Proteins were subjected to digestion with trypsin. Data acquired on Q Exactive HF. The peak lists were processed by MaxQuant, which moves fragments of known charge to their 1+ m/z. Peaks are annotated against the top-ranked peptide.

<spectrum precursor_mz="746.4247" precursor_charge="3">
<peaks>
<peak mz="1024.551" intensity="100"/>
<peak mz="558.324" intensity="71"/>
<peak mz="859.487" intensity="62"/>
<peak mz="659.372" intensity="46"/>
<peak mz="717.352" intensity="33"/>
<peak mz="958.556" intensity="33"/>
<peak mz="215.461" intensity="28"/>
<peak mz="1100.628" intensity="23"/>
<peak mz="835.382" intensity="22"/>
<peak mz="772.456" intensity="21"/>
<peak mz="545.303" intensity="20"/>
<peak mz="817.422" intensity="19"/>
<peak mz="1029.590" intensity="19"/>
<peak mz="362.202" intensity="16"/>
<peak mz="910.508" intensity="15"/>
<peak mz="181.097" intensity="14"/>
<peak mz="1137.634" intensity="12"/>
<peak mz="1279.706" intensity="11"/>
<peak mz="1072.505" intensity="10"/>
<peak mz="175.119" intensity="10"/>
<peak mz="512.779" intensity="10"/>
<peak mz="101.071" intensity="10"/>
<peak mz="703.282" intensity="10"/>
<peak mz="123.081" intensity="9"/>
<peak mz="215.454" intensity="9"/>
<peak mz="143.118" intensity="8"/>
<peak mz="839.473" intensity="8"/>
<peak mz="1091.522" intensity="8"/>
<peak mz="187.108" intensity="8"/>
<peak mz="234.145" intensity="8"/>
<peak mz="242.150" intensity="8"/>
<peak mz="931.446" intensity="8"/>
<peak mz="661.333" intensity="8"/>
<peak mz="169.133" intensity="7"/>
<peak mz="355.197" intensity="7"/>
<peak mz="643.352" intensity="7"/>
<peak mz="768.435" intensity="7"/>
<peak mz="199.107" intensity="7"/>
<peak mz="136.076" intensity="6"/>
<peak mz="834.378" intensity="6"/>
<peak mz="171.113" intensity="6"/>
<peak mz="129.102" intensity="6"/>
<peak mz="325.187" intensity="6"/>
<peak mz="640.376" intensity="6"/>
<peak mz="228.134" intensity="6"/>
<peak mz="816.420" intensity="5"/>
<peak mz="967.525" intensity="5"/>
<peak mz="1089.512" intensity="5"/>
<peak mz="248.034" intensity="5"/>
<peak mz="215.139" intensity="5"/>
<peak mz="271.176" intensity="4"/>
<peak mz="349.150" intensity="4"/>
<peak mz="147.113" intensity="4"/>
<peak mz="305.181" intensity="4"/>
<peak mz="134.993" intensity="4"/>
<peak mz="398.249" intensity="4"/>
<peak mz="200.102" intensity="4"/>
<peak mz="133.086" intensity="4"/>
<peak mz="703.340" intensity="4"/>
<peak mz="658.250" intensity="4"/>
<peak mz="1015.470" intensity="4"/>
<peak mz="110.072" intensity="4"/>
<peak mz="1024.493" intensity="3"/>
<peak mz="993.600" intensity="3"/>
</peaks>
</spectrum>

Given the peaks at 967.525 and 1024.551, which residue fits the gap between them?
A residue mass of 57.021, that of glycine (G), matches the observed gap of 57.026.

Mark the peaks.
{"147.113": "y1 +K", "234.145": "y2 +S", "305.181": "y3 +A", "362.202": "y4 +G", "558.324": "y6 +PV", "659.372": "y7 +T", "772.456": "y8 +L", "859.487": "y9 +S", "958.556": "y10 +V", "1029.590": "y11 +A", "1100.628": "y12 +A", "398.249": "b3 +RIQ", "640.376": "b5 +EI", "768.435": "b6 +Q", "839.473": "b7 +A", "910.508": "b8 +A", "967.525": "b9 +G", "1024.551": "b10 +G", "512.779": "b10++", "1137.634": "b11 +I", "1279.706": "b13 +AA", "129.102": "y1-H2O", "143.118": "internal GI-CO", "171.113": "internal GI", "181.097": "internal TP-H2O", "187.108": "internal VS", "199.107": "internal TP", "200.102": "internal QA", "215.139": "internal LT", "228.134": "internal GGI", "242.150": "internal IQ", "325.187": "internal PVGA", "355.197": "internal TPVG", "101.071": "imm Q"}

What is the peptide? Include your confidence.
1) RIQEIQAAGGIAAVSLTPVGASK 0.99

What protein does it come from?
IMP dehydrogenase subunit (guaB, P73853), residues 122 to 144.

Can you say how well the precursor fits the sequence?
The calculated m/z comes out at 746.4253, for an error of -0.7 ppm.

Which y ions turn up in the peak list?
y1, y2, y3, y4, y6, y7, y8, y9, y10, y11 and y12.

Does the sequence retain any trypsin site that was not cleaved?
1, located after R1.